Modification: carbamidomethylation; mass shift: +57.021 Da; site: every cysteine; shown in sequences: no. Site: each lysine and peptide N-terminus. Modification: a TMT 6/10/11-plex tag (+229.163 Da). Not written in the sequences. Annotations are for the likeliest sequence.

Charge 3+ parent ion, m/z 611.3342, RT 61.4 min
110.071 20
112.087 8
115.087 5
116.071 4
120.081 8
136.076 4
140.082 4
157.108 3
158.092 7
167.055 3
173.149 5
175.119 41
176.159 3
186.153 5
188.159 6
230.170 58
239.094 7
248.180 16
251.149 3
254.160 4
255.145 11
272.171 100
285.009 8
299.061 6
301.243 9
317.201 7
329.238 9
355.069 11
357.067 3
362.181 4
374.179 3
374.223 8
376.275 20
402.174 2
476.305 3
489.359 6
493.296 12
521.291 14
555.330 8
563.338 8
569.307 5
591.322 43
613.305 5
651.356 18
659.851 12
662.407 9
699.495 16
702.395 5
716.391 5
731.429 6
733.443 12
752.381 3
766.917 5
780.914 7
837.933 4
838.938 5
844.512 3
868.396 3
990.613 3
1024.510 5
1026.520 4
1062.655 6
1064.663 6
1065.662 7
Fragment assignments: 175.119 is y1 +R, 272.171 is y2 +P, 651.356 is y5 +HLE, 752.381 is y13^2, 329.238 is b1 +V, 476.305 is b2 +F, 563.338 is b3 +S, 662.407 is b4 +V, 733.443 is b5 +A, 659.851 is b10^2, 716.391 is b11^2 +L, 780.914 is b12^2 +E, 157.108 is y1-H2O, 158.092 is y1-NH3, 254.160 is y2-H2O, 255.145 is y2-NH3, 868.396 is y7-NH3, 301.243 is a1, 251.149 is internal HL, 110.071 is imm. H, 112.087 is imm. R-NH3, 120.081 is imm. F, 230.170 is cleaved tag
Best candidate: VFSVAITPDHLEPR + a sodium ion in place of a proton (+21.982 Da) (site open)
Confidence: very likely
Species: Homo sapiens

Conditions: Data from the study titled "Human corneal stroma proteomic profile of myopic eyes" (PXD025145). The specimen is from Homo sapiens. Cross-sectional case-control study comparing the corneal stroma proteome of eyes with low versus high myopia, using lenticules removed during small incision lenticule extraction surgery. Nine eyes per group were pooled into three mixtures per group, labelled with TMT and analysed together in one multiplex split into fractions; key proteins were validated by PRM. Sample conditions: run type: fraction series; material: corneal stroma tissue (surgical lenticule); clinical group: myopia; tmt channels: low myopia (3 pools) and high myopia (3 pools); fraction: fraction 14. For digestion, trypsin was used. Which instrument and fragmentation? Q Exactive and HCD.